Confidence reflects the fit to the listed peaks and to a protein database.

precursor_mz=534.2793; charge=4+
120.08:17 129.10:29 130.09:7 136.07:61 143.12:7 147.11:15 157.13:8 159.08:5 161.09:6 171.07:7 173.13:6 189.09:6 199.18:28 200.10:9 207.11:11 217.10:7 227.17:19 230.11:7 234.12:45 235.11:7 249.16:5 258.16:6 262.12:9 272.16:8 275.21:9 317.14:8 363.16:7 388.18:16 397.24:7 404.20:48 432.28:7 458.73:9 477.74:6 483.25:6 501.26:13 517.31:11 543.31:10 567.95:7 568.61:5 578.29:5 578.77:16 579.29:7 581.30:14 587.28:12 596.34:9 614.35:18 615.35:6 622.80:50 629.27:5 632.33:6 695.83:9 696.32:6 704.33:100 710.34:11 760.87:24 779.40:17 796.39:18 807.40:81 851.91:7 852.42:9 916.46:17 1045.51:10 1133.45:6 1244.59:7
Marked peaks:
147.11  y1
275.21  y2
517.31  y4
632.33  y5
779.40  y6
916.46  y7
458.73  y7^2
1045.51  y8
587.28  y9^2
1244.59  y10
622.80  y10^2
704.33  y11^2
760.87  y12^2
796.39  y13^2
227.17  b2
543.31  b5
614.35  b6
129.10  y1-H2O
130.09  y1-NH3
578.77  y9-NH3^2
851.91  y14-NH3^2
397.24  b4-H2O
596.34  b6-H2O
199.18  a2
161.09  ST-CO internal
171.07  ST-H2O internal
189.09  ST internal
200.10  QA internal
207.11  YA-CO internal
230.11  TQ internal
235.11  YA internal
317.14  STQ internal
363.16  YAQ internal
388.18  STQA internal
120.08  imm F
136.07  imm Y
852.42  y14-NH3^2 iso1
Best match: ILSTQAIYAQEHFDNQKK (99%)
Formula: C95H148N26O30 | Calculated monoisotopic mass: 2133.0855 Da | Matched intensity: 64% | Source protein: Paired amphipathic helix protein sin-3 (sin-3, A5JYW9) | Location: 1169-1186 | Order not fixed by the main ion series: S3-Q5, N15-Q16

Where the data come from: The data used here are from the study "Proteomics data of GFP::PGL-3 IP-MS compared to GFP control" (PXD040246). The sample comes from Caenorhabditis elegans. Experimental condition: material: embryos; treatment: heat stress (26 °C); extract: GFP-Trap immunoprecipitation. The digestion used trypsin. The measurements used Orbitrap Exploris 480 as the mass spectrometer and HCD for fragmentation.